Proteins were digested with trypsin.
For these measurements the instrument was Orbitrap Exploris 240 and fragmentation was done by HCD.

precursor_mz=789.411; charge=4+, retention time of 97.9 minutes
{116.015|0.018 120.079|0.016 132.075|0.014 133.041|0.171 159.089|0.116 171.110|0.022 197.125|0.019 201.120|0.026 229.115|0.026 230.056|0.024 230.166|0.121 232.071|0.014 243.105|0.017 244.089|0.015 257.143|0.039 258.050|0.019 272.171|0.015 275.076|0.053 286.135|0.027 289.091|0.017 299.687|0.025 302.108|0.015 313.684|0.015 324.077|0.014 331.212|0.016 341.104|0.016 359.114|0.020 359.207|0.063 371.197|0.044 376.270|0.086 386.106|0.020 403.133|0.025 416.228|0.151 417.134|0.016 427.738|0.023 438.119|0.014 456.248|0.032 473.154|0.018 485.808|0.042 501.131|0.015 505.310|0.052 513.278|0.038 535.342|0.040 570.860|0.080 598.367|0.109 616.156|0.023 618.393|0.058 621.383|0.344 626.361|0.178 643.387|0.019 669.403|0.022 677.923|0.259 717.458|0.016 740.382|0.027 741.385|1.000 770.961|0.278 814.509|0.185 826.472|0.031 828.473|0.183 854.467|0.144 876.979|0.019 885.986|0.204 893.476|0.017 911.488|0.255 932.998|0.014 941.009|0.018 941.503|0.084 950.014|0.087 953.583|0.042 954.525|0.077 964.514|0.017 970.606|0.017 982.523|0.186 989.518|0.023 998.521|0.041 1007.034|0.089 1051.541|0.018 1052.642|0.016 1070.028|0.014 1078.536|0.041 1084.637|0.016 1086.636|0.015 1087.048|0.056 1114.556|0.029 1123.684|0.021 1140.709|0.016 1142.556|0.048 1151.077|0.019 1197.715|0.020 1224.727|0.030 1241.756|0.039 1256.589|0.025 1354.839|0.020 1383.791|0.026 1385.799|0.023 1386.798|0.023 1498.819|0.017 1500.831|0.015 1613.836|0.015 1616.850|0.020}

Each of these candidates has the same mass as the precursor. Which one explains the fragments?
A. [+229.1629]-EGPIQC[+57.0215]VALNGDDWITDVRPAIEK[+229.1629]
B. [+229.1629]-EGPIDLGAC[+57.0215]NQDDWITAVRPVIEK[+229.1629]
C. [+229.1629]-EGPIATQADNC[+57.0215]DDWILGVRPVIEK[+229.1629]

B fits best.

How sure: very strong, 99%
Labelled peaks:
m/z 741.385: b5
m/z 621.383: y9++
m/z 770.961: y11++
m/z 677.923: y10++
m/z 911.488: b7
m/z 885.986: y13++
m/z 982.523: b8
m/z 814.509: y5
m/z 828.473: y12++
m/z 626.361: b4
m/z 133.041: Imm-C(cam)
m/z 416.228: b2
m/z 854.467: b6
m/z 230.166: intact tag
m/z 159.089: Imm-W
m/z 598.367: a4
m/z 1007.034: y15++
m/z 950.014: y14++
m/z 376.270: y1
m/z 941.503: y14-NH3++
m/z 570.860: y8++
m/z 954.525: a8
m/z 359.207: b1
m/z 618.393: y3
m/z 1087.048: y16++
m/z 275.076: int. C[+57.0215]N
m/z 505.310: y2
m/z 1142.556: b9
m/z 485.808: y6++
m/z 953.583: y6-NH3
m/z 1078.536: y16-NH3++
m/z 998.521: y15-NH3++
m/z 535.342: y7++
m/z 1241.756: y9
m/z 513.278: b3
m/z 826.472: a6
m/z 1224.727: y9-NH3
m/z 1114.556: a9
m/z 286.135: int. DLG
m/z 229.115: int. ID
m/z 201.120: int. ID-CO
m/z 403.133: int. C[+57.0215]NQ
m/z 1256.589: b10
m/z 669.403: y10-NH3++
m/z 171.110: int. LG
m/z 1123.684: y8-NH3
m/z 1354.839: y10
m/z 359.114: int. QDD
m/z 876.979: y13-H2O++
m/z 1151.077: y18++
m/z 197.125: int. PV
m/z 941.009: y14-H2O++
m/z 473.154: int. NQDD
m/z 289.091: int. GAC[+57.0215]
m/z 964.514: b8-H2O
m/z 243.105: int. NQ
m/z 970.606: y6
m/z 893.476: b7-H2O
m/z 331.212: a1
m/z 1052.642: y7-NH3
m/z 417.134: int. DDW
m/z 717.458: y4
m/z 1140.709: y8
m/z 302.108: int. DW
m/z 244.089: int. QD
m/z 232.071: int. AC[+57.0215]